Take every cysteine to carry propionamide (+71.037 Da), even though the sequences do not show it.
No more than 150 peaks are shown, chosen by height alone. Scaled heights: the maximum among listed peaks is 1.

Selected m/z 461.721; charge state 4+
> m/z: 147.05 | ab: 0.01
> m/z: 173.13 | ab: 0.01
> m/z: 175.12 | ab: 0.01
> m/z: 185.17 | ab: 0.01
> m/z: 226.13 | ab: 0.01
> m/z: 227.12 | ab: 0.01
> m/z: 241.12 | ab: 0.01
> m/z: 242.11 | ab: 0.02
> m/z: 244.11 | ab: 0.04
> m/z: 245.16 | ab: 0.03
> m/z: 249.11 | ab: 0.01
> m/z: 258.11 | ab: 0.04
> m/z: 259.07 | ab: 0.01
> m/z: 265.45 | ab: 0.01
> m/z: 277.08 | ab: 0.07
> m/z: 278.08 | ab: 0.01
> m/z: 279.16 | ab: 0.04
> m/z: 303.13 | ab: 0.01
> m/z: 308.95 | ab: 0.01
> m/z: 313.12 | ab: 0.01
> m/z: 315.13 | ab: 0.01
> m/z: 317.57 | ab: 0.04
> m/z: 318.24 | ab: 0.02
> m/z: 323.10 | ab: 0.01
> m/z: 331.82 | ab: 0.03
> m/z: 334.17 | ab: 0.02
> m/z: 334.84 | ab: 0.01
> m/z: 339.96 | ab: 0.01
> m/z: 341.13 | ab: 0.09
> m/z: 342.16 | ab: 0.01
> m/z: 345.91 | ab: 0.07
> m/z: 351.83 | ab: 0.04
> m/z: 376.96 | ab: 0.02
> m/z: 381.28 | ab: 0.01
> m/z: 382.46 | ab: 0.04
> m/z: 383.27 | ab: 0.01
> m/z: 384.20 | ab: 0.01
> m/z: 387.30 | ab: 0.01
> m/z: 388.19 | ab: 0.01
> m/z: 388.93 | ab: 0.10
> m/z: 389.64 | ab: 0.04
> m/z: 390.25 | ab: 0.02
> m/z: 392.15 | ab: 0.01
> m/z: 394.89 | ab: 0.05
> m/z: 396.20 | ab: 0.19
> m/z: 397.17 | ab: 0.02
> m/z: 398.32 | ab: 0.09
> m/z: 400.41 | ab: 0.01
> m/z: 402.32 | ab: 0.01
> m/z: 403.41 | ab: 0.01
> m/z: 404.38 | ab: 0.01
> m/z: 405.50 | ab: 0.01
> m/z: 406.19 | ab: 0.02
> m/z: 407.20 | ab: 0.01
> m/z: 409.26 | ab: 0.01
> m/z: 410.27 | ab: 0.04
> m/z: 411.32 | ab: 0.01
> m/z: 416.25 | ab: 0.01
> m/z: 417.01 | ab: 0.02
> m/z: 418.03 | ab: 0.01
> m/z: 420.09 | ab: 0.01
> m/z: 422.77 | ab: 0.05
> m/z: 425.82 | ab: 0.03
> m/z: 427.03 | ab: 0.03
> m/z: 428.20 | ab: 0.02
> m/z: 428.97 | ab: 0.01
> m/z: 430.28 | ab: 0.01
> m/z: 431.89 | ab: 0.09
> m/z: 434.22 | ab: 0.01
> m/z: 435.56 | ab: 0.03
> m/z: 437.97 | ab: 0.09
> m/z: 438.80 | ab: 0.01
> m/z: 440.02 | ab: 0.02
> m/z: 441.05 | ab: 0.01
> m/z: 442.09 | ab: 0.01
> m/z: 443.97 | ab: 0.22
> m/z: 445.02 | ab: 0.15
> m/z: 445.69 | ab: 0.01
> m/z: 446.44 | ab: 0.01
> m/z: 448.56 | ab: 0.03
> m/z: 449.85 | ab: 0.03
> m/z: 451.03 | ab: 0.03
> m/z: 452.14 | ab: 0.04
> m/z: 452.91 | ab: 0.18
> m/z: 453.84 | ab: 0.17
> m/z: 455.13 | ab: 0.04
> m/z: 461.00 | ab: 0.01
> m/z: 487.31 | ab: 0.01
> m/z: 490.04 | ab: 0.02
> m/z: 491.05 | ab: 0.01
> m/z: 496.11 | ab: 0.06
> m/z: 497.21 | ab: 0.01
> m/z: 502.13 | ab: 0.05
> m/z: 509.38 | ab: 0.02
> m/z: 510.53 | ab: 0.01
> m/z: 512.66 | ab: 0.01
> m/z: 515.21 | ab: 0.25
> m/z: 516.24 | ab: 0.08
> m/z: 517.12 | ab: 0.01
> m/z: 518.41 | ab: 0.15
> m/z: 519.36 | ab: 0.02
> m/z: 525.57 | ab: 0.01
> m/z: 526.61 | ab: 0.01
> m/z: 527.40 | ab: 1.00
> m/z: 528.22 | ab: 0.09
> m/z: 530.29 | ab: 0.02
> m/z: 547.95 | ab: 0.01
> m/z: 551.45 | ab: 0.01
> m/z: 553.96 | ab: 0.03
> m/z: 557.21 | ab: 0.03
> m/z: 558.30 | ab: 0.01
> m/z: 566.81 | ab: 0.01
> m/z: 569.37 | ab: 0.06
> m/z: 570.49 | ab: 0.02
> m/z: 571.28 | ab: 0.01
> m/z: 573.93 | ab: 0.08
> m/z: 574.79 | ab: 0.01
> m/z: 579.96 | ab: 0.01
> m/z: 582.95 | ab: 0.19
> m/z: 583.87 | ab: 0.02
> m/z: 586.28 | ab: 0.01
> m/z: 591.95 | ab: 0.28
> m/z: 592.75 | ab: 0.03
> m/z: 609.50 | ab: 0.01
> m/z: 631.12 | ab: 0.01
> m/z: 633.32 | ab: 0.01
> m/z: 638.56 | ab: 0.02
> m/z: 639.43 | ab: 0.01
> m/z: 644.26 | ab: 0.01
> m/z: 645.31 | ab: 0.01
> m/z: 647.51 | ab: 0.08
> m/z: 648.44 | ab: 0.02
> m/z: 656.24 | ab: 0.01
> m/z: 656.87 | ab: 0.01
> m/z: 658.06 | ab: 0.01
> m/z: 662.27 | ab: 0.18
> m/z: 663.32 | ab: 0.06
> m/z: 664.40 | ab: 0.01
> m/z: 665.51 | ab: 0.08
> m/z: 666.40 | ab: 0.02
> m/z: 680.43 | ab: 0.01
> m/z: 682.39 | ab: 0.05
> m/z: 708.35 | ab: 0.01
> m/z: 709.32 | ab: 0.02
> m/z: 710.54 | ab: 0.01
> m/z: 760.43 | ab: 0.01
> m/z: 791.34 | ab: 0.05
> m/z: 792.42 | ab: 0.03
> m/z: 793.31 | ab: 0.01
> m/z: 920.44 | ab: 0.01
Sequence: SPGVCFEEEQHPTGKK, probability 0.99
Formula: C79H122N22O27S
Neutral mass: 1842.855 Da
Labelled peaks:
* 341.13 = b4
* 396.20 = b7++
* 398.32 = y7++
* 443.97 = y11+++
* 515.21 = b5
* 518.41 = y9-H2O++
* 527.40 = y9++
* 530.29 = y5
* 582.95 = y10-H2O++
* 591.95 = y10++
* 662.27 = b6
* 663.32 = b6 13C
* 665.51 = y11++
* 791.34 = b7
* 792.42 = b7 13C

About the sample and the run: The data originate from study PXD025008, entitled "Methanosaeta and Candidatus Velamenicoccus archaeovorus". The digestion used trypsin. Run on LTQ Orbitrap Velos, fragmented with CID. Fragment tolerance: 0.5 m/z.